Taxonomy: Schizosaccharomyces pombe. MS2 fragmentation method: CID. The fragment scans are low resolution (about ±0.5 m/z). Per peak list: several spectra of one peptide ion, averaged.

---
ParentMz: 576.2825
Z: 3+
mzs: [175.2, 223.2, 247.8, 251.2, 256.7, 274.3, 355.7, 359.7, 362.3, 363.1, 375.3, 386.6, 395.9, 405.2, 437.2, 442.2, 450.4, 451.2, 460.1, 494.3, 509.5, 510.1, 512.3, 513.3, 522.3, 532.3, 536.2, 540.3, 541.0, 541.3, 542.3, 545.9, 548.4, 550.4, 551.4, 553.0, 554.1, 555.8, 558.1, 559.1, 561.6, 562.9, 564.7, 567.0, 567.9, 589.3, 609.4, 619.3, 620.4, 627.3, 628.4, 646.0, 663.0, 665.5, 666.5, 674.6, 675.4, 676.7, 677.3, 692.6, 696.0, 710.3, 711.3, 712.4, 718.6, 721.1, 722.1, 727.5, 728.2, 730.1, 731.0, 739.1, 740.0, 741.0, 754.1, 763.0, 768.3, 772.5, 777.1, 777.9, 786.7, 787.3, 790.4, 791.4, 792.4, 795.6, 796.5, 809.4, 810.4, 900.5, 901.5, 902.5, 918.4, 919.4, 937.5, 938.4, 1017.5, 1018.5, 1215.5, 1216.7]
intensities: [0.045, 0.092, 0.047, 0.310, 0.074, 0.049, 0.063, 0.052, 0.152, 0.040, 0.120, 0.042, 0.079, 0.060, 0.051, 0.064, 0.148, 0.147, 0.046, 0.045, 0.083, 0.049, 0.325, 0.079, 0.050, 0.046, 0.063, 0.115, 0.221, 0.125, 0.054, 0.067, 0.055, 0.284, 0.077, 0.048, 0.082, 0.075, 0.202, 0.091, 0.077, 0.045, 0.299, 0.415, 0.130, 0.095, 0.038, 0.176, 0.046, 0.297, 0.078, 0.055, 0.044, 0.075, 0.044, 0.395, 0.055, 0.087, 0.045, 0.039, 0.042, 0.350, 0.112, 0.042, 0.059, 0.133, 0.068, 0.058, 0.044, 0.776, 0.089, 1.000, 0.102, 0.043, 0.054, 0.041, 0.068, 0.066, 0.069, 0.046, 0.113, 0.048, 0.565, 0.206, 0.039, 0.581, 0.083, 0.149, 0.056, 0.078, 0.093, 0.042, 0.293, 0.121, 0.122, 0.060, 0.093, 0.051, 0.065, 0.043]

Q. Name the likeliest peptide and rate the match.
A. HLEGLC(cam)VQYDHTVR, probability 99%

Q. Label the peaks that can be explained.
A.
- y1, 175.2
- a2, 223.2
- b2, 251.2
- y4(2+), 256.7
- y2, 274.3
- b6(2+), 355.7
- y3, 375.3
- b7(2+), 405.2
- b4, 437.2
- y4-H2O, 494.3
- y8(2+), 509.5
- y4, 512.3
- y4 isotope, 513.3
- b5-H2O, 532.3
- b5, 550.4
- b5 isotope, 551.4
- y9(2+), 589.3
- y5, 627.3
- y5 isotope, 628.4
- y10(2+), 646.0
- y11(2+), 674.6
- b11(2+), 676.7
- b6, 710.3
- b6 isotope, 711.3
- b12(2+), 727.5
- y12(2+), 739.1
- y6, 790.4
- y13(2+), 795.6
- b7, 809.4
- b7 isotope, 810.4
- y7, 918.4
- y7 isotope, 919.4
- b8, 937.5
- b8 isotope, 938.4
- y8, 1017.5
- y8 isotope, 1018.5
- b10, 1215.5
- b10 isotope, 1216.7

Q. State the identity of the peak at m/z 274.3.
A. The signal at m/z 274.3 corresponds to y2, namely the last 2 residues (VR), charge 1+.

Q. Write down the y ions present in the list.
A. y1, y2, y3, y4, y5, y6, y7, y8, y9, y10, y11, y12 and y13.

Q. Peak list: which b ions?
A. b2, b4, b5, b6, b7, b8, b10, b11 and b12.